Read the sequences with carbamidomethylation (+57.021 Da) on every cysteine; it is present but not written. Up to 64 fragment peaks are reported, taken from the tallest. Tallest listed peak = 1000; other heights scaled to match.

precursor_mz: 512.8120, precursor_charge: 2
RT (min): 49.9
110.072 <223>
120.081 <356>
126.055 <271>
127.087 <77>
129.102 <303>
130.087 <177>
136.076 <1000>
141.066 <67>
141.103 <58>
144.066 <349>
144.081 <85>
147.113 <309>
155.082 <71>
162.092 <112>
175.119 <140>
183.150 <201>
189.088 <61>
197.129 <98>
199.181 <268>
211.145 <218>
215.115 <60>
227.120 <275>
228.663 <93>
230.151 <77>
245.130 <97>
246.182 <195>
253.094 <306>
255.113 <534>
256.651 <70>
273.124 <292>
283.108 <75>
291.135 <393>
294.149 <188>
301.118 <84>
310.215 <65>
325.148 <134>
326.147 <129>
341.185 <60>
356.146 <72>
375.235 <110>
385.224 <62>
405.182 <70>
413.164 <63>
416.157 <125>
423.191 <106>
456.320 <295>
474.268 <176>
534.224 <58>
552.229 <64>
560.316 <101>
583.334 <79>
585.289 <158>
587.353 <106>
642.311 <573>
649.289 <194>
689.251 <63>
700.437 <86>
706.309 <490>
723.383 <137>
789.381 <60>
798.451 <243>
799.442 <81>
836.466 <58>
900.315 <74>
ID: LLGSGVLHTK
Reliability: 70%
Next best: none
Observed mass: 1023.609 Da
Ion assignments: imm H (110.072), y1-H2O (129.102), y1-NH3 (130.087), y1 (147.113), a2 (199.181), y2-H2O (230.151), y3 (385.224), y8 (798.451)

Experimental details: Organism: Bombyx mori. Protease: trypsin. Fragmentation by HCD; spectra measured on Orbitrap Exploris 480.